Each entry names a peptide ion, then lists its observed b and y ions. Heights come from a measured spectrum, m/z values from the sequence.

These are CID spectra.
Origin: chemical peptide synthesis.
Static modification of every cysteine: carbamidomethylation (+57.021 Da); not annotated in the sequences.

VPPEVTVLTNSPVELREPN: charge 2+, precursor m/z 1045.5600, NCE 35
1893.992=0.273[y17] 1861.007=0.136[b17] 1796.939=0.011[y16]
1731.964=0.080[b16] 1667.896=0.068[y15] 1575.863=0.341[b15]
1568.828=0.307[y14] 1467.780=0.216[y13] 1462.779=0.216[b14]
1368.712=0.977[y12] 1333.736=0.216[b13] 1255.628=1.000[y11]
1234.668=0.023[b12] 1154.580=0.591[y10] 1137.615=0.398[b11]
1050.583=0.080[b10] 996.026=0.568[y18++] 979.533=0.159[b18++]
953.505=0.909[y8] 947.499=0.261[y17++] 936.540=0.227[b9]
931.007=0.648[b17++] 866.486=0.125[b16++] 856.452=0.057[y7]
835.492=0.580[b8] 757.384=0.341[y6] 722.408=0.545[b7]
628.341=0.477[y5] 623.340=0.205[b6] 577.794=0.023[y10++]
522.292=0.159[b5] 515.257=0.534[y4] 423.224=0.341[b4]
359.156=0.011[y3]

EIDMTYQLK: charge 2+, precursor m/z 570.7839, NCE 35
994.455=0.020[b8] 898.434=0.330[y7] 881.371=0.010[b7]
783.407=0.140[y6] 652.366=1.000[y5] 590.249=0.020[b5]
551.319=0.610[y4] 489.201=0.020[b4] 449.721=0.120[y7++]
392.207=0.030[y6++] 388.255=0.160[y3] 358.161=0.020[b3]
260.197=0.100[y2] 243.134=0.050[b2]

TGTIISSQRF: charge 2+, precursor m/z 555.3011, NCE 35
951.526=0.020[y8] 944.516=0.110[b9] 850.478=0.130[y7]
788.415=0.020[b8] 737.394=0.730[y6] 660.356=0.020[b7]
624.310=1.000[y5] 573.324=0.050[b6] 537.278=0.620[y4]
504.777=0.020[y9++] 486.292=0.330[b5] 476.267=0.060[y8++]
472.762=0.540[b9++] 450.246=0.190[y3] 425.743=0.020[y7++]
373.208=0.190[b4] 369.201=0.010[y6++] 322.187=0.060[y2]
260.124=0.090[b3] 166.086=0.050[y1]

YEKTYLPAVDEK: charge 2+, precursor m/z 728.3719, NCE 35
1309.631=0.110[b11] 1292.673=0.020[y11] 1180.589=0.410[b10]
1163.631=0.180[y10] 1065.562=0.160[b9] 1035.536=0.990[y9]
966.493=0.070[b8] 934.488=0.720[y8] 895.456=0.030[b7]
798.403=0.540[b6] 771.425=0.480[y7] 685.319=0.280[b5]
658.341=1.000[y6] 655.319=0.140[b11++] 646.840=0.110[y11++]
590.798=0.040[b10++] 582.319=0.780[y10++] 561.288=0.040[y5]
533.284=0.020[b9++] 522.256=0.260[b4] 518.271=0.030[y9++]
490.251=0.060[y4] 483.750=0.140[b8++] 467.748=0.020[y8++]
421.208=0.120[b3] 391.182=0.100[y3] 293.113=0.070[b2]
276.155=0.150[y2]

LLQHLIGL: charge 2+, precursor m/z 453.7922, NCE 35
793.493=0.050[y7] 775.482=0.250[b7] 718.461=1.000[b6]
680.409=0.320[y6] 605.377=0.150[b5] 552.350=0.050[y5]
492.293=0.040[b4] 415.292=0.020[y4] 397.250=0.070[y7++]
388.245=0.360[b7++] 359.734=0.040[b6++] 355.234=0.020[b3]
340.708=0.020[y6++] 303.192=0.010[b5++] 302.207=0.060[y3]
227.175=0.140[b2] 189.123=0.450[y2] 132.102=0.040[y1]

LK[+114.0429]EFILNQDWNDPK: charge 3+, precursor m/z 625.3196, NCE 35
1100.610=0.020[b8] 1016.443=0.240[y8] 972.551=0.120[b7]
902.400=0.230[y7] 880.934=0.030[y13++] 864.423=0.070[b13++]
858.508=0.630[b6] 815.897=1.000[b12++] 774.342=0.760[y6]
759.865=0.170[y12++] 758.383=0.190[b11++] 745.424=0.770[b5]
701.362=0.100[b10++] 695.344=0.050[y11++] 659.315=0.520[y5]
632.340=0.080[b4] 608.322=0.750[b9++] 565.267=0.520[y9++]
550.809=0.750[b8++] 508.725=0.750[y8++] 486.779=0.240[b7++]
485.272=0.080[b3] 473.235=0.330[y4] 451.704=0.200[y7++]
429.758=0.240[b6++] 387.674=0.030[y6++] 373.216=0.070[b5++]
359.193=0.230[y3] 356.229=0.120[b2] 330.161=0.010[y5++]
316.674=0.020[b4++] 244.166=0.530[y2] 243.140=0.090[b3++]

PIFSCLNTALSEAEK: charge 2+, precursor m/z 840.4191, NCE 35
1582.778=0.030[y14] 1533.725=0.140[b14] 1469.694=1.000[y13]
1404.683=0.150[b13] 1333.646=0.070[b12] 1322.626=0.780[y12]
1235.594=0.460[y11] 1204.603=0.110[b11] 1117.571=0.240[b10]
1075.563=0.690[y10] 1004.487=0.120[b9] 962.479=0.930[y9]
933.450=0.100[b8] 848.436=0.270[y8] 832.402=0.640[b7]
791.893=0.050[y14++] 747.388=0.460[y7] 735.351=0.400[y13++]
718.359=0.310[b6] 676.351=0.420[y6] 661.816=0.040[y12++]
618.300=0.060[y11++] 605.275=0.180[b5] 563.267=0.710[y5]
538.285=0.020[y10++] 476.235=0.150[y4] 445.245=0.090[b4]
424.722=0.020[y8++] 358.213=0.180[b3] 347.193=0.170[y3]
276.155=0.030[y2]

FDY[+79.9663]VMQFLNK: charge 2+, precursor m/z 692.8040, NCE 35
1238.495=0.270[b9] 1237.532=0.190[y9] 1124.452=0.330[b8]
1122.505=0.450[y8] 1011.368=0.230[b7] 879.476=0.380[y7]
864.300=0.310[b6] 780.407=0.870[y6] 736.241=0.230[b5]
649.367=1.000[y5] 605.201=0.610[b4] 521.308=0.690[y4]
506.132=0.520[b3] 440.241=0.030[y7++] 390.707=0.060[y6++]
374.240=0.250[y3] 325.187=0.030[y5++] 263.103=0.090[b2]
261.156=0.250[y2]

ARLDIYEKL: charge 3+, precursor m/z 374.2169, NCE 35
665.387=0.020[y5] 569.341=0.600[b5] 552.303=0.960[y4]
495.274=0.030[b8++] 456.257=0.500[b4] 447.253=0.030[y7++]
431.227=0.030[b7++] 390.711=0.120[y6++] 389.239=0.610[y3]
366.706=0.230[b6++] 341.230=0.020[b3] 333.197=0.110[y5++]
285.174=0.340[b5++] 276.655=1.000[y4++] 260.197=0.030[y2]
228.146=0.080[b2] 132.102=0.020[y1]

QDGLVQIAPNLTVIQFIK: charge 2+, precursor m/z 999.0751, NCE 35
1754.057=0.030[y16] 1590.885=0.030[b15] 1583.952=0.100[y14]
1484.884=0.300[y13] 1462.826=0.040[b14] 1356.825=0.230[y12]
1349.742=0.030[b13] 1250.674=0.020[b12] 1243.741=0.810[y11]
1172.704=1.000[y10] 1149.626=0.030[b11] 1075.651=0.010[y9]
961.608=0.060[y8] 935.046=0.060[y17++] 922.499=0.030[b9]
877.532=0.040[y16++] 848.524=0.070[y7] 825.446=0.220[b8]
792.480=0.030[y14++] 754.409=0.140[b7] 747.476=0.050[y6]
648.408=0.080[y5] 641.325=0.060[b6] 622.374=0.020[y11++]
586.856=0.020[y10++] 535.324=0.040[y4] 513.267=0.060[b5]
414.198=0.040[b4] 407.265=0.040[y3]

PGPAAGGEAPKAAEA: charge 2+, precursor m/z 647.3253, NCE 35
1196.591=0.034[y14] 1139.569=0.051[y13] 1042.516=0.017[y12]
1004.516=0.034[b12] 971.479=0.254[y11] 933.479=0.203[b11]
900.442=0.644[y10] 843.421=0.186[y9] 805.384=0.085[b10]
786.399=0.068[y8] 708.331=1.000[b9] 657.357=0.169[y7]
637.294=0.508[b8] 602.801=0.695[b14++] 598.799=0.169[y14++]
586.320=0.525[y6] 570.288=0.627[y13++] 538.280=0.068[b13++]
521.762=0.085[y12++] 508.251=0.085[b7] 502.762=0.085[b12++]
489.267=0.068[y5] 486.243=0.034[y11++] 467.243=0.034[b11++]
451.230=0.102[b6] 422.214=0.017[y9++] 394.208=0.407[b5]
329.182=0.017[y7++] 323.171=0.186[b4] 252.134=0.051[b3]

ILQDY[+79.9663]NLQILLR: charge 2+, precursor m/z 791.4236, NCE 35
1407.728=0.130[b11] 1355.672=0.020[y10] 1294.644=0.140[b10]
1227.613=0.530[y9] 1181.560=0.330[b9] 1112.586=0.200[y8]
1068.476=0.200[b8] 940.418=0.150[b7] 869.557=0.170[y7]
827.333=0.070[b6] 755.514=0.140[y6] 734.882=0.250[y11++]
713.291=0.060[b5] 678.340=1.000[y10++] 642.430=0.380[y5]
514.371=0.470[y4] 470.261=0.060[b4] 401.287=0.580[y3]
355.234=0.060[b3] 288.203=0.160[y2] 227.175=0.010[b2]

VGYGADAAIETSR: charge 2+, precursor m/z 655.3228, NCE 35
1210.570=0.050[y12] 1153.548=0.060[y11] 1135.527=0.020[b12]
1048.495=0.050[b11] 990.485=0.730[y10] 947.447=0.170[b10]
933.464=0.390[y9] 862.427=1.000[y8] 818.404=0.320[b9]
747.400=0.730[y7] 705.320=0.260[b8] 676.362=0.870[y6]
634.283=0.190[b7] 605.325=0.970[y5] 577.278=0.960[y11++]
563.246=0.260[b6] 495.746=0.020[y10++] 492.241=0.910[y4]
467.235=0.030[y9++] 448.219=0.170[b5] 377.182=0.060[b4]
363.199=0.270[y3] 320.160=0.070[b3] 262.151=0.070[y2]

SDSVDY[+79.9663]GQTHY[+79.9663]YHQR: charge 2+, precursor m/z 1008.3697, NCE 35
1841.620=0.030[b14] 1713.562=0.050[b13] 1627.573=0.030[y11]
1576.503=0.040[b12] 1512.546=0.040[y10] 1413.440=0.070[b11]
1269.516=0.150[y9] 1212.495=0.020[y8] 1170.410=0.110[b10]
1084.436=0.180[y7] 983.388=0.210[y6] 964.854=0.080[y14++]
932.303=0.060[b8] 921.314=0.040[b14++] 907.340=1.000[y13++]
863.824=0.080[y12++] 857.285=0.020[b13++] 846.329=0.270[y5]
814.290=0.190[y11++] 804.245=0.050[b7] 788.755=0.020[b12++]
756.776=0.620[y10++] 747.223=0.120[b6] 635.262=0.020[y9++]
606.751=0.010[y8++] 603.300=0.140[y4] 585.709=0.020[b10++]
504.194=0.020[b5] 440.236=0.050[y3] 303.178=0.020[y2]